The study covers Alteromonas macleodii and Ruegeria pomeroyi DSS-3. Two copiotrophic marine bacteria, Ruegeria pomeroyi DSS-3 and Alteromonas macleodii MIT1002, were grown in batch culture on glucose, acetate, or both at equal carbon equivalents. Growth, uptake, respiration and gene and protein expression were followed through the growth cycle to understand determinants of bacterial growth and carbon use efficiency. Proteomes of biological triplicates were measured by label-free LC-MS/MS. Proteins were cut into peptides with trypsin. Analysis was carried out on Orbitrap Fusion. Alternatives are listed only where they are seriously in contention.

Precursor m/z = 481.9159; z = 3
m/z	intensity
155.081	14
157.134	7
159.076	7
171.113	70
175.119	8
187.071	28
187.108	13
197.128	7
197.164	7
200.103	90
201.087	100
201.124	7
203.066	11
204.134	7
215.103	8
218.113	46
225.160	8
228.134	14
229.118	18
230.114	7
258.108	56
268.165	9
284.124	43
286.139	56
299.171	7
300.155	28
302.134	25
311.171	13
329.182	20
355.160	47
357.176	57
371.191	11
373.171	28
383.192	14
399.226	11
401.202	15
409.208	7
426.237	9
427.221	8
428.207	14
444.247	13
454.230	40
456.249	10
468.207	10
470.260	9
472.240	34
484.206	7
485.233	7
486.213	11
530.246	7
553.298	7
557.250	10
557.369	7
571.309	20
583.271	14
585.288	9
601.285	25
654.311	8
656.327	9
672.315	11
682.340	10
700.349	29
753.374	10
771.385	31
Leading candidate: AVDSVVEAVADAVQA (high)
Modified residues: none
Molecular formula: C61H102N16O24
Backbone bonds with an ion: 8 of 14
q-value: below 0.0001
Observed mass: 1442.726 Da
Residues the ladder does not order: A1-V2, V9-V13, Q14-A15
Peaks accounted for:
y2	218.113
b2	171.113
b3	286.139
b4	373.171
b5	472.240
b6	571.309
b7	700.349
b8	771.385
y2-H2O	200.103
y2-NH3	201.087
y3-H2O	299.171
y3-NH3	300.155
y4-NH3	371.191
y5-H2O	485.233
y5-NH3	486.213
y6-NH3	557.250
y7-NH3	656.327
b4-H2O	355.160
b5-H2O	454.230
b6-H2O	553.298
b7-H2O	682.340
b8-H2O	753.374
a5	444.247
internal-AD-CO	159.076
internal-AD	187.071
internal-SV	187.108
internal-VE-CO	201.124
internal-DS	203.066
internal-VD	215.103
internal-VQ	228.134
internal-VE	229.118
internal-ADA	258.108
internal-VDS-H2O	284.124
internal-VDS	302.134
internal-AVAD	357.176
internal-VVEA	399.226
internal-VDSV	401.202